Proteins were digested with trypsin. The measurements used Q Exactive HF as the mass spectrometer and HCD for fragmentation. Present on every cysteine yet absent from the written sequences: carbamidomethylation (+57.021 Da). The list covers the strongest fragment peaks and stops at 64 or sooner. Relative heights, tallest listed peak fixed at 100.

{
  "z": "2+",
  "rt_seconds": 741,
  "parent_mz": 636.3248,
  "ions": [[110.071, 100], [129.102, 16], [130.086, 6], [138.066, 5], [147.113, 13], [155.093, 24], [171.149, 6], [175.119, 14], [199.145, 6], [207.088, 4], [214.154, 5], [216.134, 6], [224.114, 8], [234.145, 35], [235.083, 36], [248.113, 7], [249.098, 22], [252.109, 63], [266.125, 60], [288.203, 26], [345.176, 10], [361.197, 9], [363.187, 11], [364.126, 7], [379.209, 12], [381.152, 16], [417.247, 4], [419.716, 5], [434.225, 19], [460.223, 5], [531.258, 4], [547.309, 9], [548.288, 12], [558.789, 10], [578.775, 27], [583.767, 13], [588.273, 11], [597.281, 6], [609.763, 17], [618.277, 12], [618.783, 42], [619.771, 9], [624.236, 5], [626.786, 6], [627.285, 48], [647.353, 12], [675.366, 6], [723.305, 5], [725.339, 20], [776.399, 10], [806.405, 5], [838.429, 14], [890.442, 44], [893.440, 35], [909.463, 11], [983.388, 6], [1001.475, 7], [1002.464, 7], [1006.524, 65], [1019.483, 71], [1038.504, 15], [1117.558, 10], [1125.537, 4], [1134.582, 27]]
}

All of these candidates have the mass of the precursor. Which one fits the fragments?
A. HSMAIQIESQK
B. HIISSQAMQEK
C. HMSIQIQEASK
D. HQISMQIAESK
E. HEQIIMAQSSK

D = HQISMQIAESK.

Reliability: near certain
Peaks accounted for: 110.07 (H immonium), 129.10 (y1-H2O), 130.09 (y1-NH3), 147.11 (y1), 216.13 (y2-H2O), 234.15 (y2), 248.11 (b2-H2O), 249.10 (b2-NH3), 266.13 (b2), 345.18 (y3-H2O), 361.20 (b3-H2O), 363.19 (y3), 379.21 (b3), 419.72 (b7++), 434.23 (y4), 460.22 (internal QISM), 547.31 (y5), 558.79 (y10-H2O++), 597.28 (b5), 675.37 (y6), 725.34 (b6), 806.41 (y7), 838.43 (b7), 893.44 (y8), 909.46 (b8), 1006.52 (y9), 1038.50 (b9), 1117.56 (y10-NH3), 1125.54 (b10), 1134.58 (y10)
Probably mixed in: NHENEVMELR (2+), giving 175.12 (y1), 252.11 (b2), 288.20 (y2), 381.15 (b3), 417.25 (y3), 548.29 (y4), 624.24 (b5), 647.35 (y5), 723.31 (b6), 776.40 (y6), 890.44 (y7), 983.39 (b8), 1019.48 (y8)